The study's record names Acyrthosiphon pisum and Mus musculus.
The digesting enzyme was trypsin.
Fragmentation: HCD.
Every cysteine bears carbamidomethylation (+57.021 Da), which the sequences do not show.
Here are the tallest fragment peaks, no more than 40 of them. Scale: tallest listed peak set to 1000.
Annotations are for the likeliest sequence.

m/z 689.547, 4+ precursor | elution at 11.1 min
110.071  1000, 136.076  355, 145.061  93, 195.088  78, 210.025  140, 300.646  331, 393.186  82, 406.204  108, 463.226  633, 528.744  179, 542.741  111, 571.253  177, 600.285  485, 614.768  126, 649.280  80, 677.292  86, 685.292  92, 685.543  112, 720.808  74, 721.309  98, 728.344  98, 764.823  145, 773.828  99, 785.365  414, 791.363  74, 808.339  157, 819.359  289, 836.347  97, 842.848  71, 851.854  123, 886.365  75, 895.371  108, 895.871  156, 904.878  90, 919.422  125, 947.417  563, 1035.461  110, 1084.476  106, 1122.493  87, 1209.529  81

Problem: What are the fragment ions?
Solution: 110.071 (imm. H) | 463.226 (y5) | 947.417 (b9) | 600.285 (y6) | 785.365 (y8) | 136.076 (imm. Y) | 300.646 (y6^2) | 819.359 (b8) | 571.253 (b11^2) | 808.339 (b17-H2O^2) | 895.871 (b19-H2O^2+i) | 764.823 (b16-H2O^2) | 614.768 (b12^2) | 919.422 (a9) | 851.854 (b18-H2O^2) | 685.543 (prec-NH3^4+i) | 542.741 (b10^2) | 1035.461 (y10) | 895.371 (b19-H2O^2) | 406.204 (y4) | 1084.476 (b10) | 773.828 (b16^2) | 721.309 (b15-H2O^2) | 728.344 (y7) | 836.347 (y18^2) | 145.061 (b2) | 685.292 (prec-NH3^4) | 904.878 (y19^2) | 1122.493 (y11) | 677.292 (y14^2) | 393.186 (y8^2) | 1209.529 (y12) | 649.280 (b13-H2O^2) | 195.088 (int(HG)) | 791.363 (a8) | 720.808 (y15^2)

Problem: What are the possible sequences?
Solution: SGQSSRSEQHGSSSGSSSSYGQHGSGSR
Est. probability: 99%
Other possibilities: none in contention

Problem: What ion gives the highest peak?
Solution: The ion imm. H gives the peak at m/z 110.071; it corresponds to the immonium ion of histidine.

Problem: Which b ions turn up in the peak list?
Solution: b2, b8, b9, b10, b11, b12 and b16.

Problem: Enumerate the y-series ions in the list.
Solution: y4, y5, y6, y7, y8, y10, y11, y12, y14, y15, y18 and y19.

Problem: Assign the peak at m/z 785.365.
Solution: The peak at m/z 785.365 is assigned to y8, which represents the last 8 residues (GQHGSGSR), charge 1+.